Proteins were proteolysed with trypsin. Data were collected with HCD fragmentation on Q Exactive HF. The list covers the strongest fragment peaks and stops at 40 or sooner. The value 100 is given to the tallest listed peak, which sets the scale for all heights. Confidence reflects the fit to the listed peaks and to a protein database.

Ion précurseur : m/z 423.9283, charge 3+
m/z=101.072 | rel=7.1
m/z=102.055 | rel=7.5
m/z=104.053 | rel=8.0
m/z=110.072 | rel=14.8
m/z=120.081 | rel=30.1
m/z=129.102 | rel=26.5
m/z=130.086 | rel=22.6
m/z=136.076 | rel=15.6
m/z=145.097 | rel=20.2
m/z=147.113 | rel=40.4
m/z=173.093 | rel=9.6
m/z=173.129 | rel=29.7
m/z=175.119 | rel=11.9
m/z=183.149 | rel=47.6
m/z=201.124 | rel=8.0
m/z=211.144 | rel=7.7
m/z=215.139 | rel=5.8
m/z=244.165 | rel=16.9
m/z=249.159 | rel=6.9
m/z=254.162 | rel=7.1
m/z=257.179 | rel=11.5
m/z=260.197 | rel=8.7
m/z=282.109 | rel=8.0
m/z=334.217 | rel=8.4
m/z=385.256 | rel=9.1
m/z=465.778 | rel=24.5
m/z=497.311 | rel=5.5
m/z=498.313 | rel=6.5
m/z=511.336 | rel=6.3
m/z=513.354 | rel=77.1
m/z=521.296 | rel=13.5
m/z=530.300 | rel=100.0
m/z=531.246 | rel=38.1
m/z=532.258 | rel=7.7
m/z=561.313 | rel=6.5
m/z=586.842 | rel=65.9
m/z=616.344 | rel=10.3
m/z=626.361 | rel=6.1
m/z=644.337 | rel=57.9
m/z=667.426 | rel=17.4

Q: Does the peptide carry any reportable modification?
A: The answer is no.

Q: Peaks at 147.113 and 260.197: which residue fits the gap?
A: The gap amounts to 113.084; the matching residue is leucine or isoleucine (L/I) at residue mass 113.084.

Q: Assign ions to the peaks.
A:
ion	m/z
y1 +K	147.113
y2 +L	260.197
y4 +PR	513.354
y4 2+	257.179
b6	644.337
y1-H2O	129.102
y1-NH3	130.086
a6	616.344
immonium E	102.055

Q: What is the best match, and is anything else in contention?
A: GRSTELIPRLK
Probability correct: 0.99

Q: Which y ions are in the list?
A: y1, y2 and y4.